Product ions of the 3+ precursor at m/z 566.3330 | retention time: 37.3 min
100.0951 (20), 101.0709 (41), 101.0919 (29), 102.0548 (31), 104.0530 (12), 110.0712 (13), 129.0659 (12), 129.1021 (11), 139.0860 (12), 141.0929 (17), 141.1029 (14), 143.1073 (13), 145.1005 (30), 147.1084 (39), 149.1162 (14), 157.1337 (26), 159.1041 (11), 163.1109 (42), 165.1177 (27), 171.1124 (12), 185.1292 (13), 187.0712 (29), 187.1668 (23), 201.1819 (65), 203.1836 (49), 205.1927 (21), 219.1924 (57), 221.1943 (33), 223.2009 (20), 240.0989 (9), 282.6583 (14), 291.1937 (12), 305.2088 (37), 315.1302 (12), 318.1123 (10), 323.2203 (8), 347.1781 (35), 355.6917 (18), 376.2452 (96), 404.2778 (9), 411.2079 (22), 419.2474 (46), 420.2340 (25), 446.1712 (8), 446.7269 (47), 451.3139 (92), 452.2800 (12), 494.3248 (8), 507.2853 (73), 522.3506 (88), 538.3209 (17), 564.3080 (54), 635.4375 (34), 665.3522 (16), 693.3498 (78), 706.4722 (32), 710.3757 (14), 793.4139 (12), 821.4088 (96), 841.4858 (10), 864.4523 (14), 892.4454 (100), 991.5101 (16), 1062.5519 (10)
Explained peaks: y1 +K[iTRAQ8plex] = 451.3139 | y2 +A = 522.3506 | y3 +L = 635.4375 | y4 +A = 706.4722 | b1 +[iTRAQ8plex]-A = 376.2452 | b2 +M = 507.2853 | b3 +G = 564.3080 | b4 +E = 693.3498 | b5 +Q = 821.4088 | b6 +A = 892.4454 | b7 +V = 991.5101 | b8 +A = 1062.5519 | a4 = 665.3522 | a5 = 793.4139 | a6 = 864.4523 | int(AL-CO) = 157.1337 | int(AV) = 171.1124 | int(AL) = 185.1292 | int(GE) = 187.0712 | int(GEQ) = 315.1302 | int(MGE) = 318.1123 | Imm-Q = 101.0709 | Imm-E = 102.0548 | Imm-M = 104.0530 | whole tag = 305.2088
Interpretation: [iTRAQ8plex]-AMGEQAVALAK[iTRAQ8plex]
Match confidence: 99%
Calculated monoisotopic mass: 1695.9803 Da
Measured neutral mass: 1695.977 Da
Residues the ladder does not order: none

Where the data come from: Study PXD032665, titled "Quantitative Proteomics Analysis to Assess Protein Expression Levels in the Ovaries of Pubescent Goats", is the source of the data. Derived from Capra hircus. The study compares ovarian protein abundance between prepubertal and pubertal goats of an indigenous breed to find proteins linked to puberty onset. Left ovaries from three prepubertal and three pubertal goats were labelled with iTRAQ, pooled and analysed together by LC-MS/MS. Conditions of this sample: strain: Anhui white goat; material: ovary; itraq mix: prepubertal and pubertal ovaries. Cleaved with trypsin. The mass spectrometer was Q Exactive HF.